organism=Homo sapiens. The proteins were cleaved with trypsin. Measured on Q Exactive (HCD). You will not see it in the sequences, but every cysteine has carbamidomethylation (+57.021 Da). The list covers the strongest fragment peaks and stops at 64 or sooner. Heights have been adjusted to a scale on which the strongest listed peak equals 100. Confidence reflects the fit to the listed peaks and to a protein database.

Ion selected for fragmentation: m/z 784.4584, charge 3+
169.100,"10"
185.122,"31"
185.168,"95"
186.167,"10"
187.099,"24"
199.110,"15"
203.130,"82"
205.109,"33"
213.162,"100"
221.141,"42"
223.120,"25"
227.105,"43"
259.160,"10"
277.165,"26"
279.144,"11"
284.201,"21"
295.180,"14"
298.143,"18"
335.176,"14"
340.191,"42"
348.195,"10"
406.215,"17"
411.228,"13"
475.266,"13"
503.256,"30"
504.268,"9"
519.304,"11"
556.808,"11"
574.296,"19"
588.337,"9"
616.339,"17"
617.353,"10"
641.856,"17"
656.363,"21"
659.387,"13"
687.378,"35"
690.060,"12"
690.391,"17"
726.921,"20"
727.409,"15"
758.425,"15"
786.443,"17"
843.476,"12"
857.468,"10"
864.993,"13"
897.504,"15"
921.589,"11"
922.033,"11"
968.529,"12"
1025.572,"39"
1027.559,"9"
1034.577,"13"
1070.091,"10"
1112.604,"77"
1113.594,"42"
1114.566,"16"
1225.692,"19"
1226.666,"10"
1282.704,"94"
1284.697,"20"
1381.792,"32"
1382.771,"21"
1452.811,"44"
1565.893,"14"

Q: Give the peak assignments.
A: int AP = 169.100 | a2 = 185.168 | int PE-CO = 199.110 | b2 = 213.162 | int PE = 227.105 | b3 = 284.201 | int APE = 298.143 | y3 = 335.176 | int PEL = 340.191 | int YIA = 348.195 | y4 = 406.215 | int APEL = 411.228 | int PELY = 503.256 | y5 = 519.304 | y11^2 = 556.808 | int PELYI = 616.339 | y13^2 = 641.856 | y6 = 656.363 | int PELYIA = 687.378 | y15^2 = 726.921 | b7 = 786.443 | y17^2 = 864.993 | y8 = 897.504 | y9 = 968.529 | y10 = 1025.572 | y20^2 = 1034.577 | y21^2 = 1070.091 | y11 = 1112.604 | y12 = 1225.692 | y13 = 1282.704 | y14 = 1381.792 | y15 = 1452.811 | y16 = 1565.893

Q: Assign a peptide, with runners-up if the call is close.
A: IVAPELYIAVGISGAIQHLAGMK - 0.99

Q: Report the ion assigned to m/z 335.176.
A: m/z: 335.176 | Ion: y3 | Description: the last 3 residues (GMK), charge 1+

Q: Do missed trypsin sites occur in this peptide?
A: There are none.

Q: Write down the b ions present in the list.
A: b2, b3 and b7.